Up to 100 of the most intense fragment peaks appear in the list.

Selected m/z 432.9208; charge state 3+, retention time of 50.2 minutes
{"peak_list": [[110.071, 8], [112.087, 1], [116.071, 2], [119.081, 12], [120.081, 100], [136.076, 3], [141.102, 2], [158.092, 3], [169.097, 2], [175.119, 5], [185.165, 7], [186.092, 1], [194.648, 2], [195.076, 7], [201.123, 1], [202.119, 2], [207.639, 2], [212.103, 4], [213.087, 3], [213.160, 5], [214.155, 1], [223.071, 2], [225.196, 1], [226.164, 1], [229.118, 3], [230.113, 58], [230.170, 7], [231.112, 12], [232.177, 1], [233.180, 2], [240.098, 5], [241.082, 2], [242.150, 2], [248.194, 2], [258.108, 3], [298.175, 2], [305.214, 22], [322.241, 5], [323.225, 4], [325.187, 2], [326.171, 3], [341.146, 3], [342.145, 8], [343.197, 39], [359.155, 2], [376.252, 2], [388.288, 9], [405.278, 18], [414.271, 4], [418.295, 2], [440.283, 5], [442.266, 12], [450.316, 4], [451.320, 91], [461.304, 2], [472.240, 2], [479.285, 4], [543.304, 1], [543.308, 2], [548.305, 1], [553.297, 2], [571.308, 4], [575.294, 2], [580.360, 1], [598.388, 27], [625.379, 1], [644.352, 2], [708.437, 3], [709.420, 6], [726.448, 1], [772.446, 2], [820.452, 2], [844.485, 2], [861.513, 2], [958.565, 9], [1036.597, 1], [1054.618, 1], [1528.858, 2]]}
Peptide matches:
  TQLVEQFK(tmtpro) [99%]
Modified residues: a TMTpro tag on K8
Elemental formula: C53[13C]7H98N12[15N]2O17
Calculated monoisotopic mass: 1295.7410 Da
Precursor mass error: -0.3 ppm
Intensity explained: 69%
Cleavages seen: 6 of 7
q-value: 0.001
Protein's organism: Rattus norvegicus
Observed mass: 1295.741 Da
Identified fragments: 451.320 = y1, 226.164 = y1++, 598.388 = y2, 726.448 = y3, 230.113 = b2, 343.197 = b3, 442.266 = b4, 571.308 = b5, 708.437 = y3-H2O, 709.420 = y3-NH3, 212.103 = b2-H2O, 213.087 = b2-NH3, 325.187 = b3-H2O, 326.171 = b3-NH3, 553.297 = b5-H2O, 202.119 = a2, 414.271 = a4, 185.165 = internal-LV-CO, 201.123 = internal-VE-CO, 213.160 = internal-LV, 214.155 = internal-QL-CO, 229.118 = internal-VE, 240.098 = internal-EQ-H2O, 242.150 = internal-QL, 258.108 = internal-EQ, 120.081 = imm F, 305.214 = tag ion

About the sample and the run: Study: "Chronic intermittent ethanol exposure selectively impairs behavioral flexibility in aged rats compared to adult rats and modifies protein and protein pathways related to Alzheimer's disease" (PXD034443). The origin of the sample is Rattus norvegicus. Recorded for this sample: material: hippocampus; time: young adult (8 weeks old at start); tmt mix: ethanol gavage and water gavage rats; fraction: 20. Digestion was done with trypsin. Acquisition was done on Q Exactive HF.